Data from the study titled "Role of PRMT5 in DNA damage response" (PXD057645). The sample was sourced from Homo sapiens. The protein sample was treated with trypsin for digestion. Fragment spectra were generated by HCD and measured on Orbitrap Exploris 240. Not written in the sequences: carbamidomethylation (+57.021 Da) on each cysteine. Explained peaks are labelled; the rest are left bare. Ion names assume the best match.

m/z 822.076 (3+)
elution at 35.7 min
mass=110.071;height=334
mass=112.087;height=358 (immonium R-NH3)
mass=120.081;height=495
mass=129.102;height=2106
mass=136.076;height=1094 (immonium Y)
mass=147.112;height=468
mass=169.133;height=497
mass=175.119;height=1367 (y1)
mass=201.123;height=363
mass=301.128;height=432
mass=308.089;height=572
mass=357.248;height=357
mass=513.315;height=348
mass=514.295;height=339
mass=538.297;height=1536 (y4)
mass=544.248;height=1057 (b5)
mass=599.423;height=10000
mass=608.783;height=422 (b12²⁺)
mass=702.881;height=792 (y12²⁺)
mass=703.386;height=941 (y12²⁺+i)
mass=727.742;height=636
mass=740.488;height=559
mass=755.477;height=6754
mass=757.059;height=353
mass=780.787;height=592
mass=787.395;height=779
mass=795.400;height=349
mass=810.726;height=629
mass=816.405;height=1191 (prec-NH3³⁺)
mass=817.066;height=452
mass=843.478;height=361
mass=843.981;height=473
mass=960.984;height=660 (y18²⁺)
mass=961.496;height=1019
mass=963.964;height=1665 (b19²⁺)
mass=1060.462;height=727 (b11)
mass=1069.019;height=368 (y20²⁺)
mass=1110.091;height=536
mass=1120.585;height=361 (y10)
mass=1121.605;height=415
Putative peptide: GNRTDGSISGDRQPVTVADYISR
Chance of being right: 90%
Mods: none
Formula: C101H166N34O38
Monoisotopic mass: 2463.2102 Da
From protein: RNA-binding protein FXR2 (FXR2, P51116)
Neutral mass: 2463.206 Da
Residues whose order the peaks leave open: G1-R3, T4-D5, G6-D11, P14-D19, Y20-S22